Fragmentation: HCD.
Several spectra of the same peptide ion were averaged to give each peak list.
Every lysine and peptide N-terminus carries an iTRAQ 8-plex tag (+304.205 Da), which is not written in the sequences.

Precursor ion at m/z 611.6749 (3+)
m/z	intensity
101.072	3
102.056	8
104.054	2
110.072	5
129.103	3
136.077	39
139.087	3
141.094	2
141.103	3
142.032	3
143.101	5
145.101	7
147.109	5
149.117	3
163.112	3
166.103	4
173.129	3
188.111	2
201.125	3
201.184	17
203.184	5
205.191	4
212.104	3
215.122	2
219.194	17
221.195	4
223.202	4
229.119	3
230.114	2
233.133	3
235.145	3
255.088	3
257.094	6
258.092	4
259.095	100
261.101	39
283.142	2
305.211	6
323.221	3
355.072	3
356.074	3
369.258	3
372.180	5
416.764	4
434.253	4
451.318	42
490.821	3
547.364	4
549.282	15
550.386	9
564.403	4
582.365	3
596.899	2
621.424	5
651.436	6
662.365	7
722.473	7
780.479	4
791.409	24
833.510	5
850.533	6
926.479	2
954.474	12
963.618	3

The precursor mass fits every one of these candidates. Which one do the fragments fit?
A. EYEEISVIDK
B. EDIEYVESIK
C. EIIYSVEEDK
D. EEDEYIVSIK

Option B: EDIEYVESIK.

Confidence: 99%
Peak assignments: {"451.318": "y1", "564.403": "y2", "651.436": "y3", "780.479": "y4", "434.253": "b1", "549.282": "b2", "662.365": "b3", "791.409": "b4", "954.474": "b5", "926.479": "a5", "102.056": "immonium E", "136.077": "immonium Y", "305.211": "whole tag"}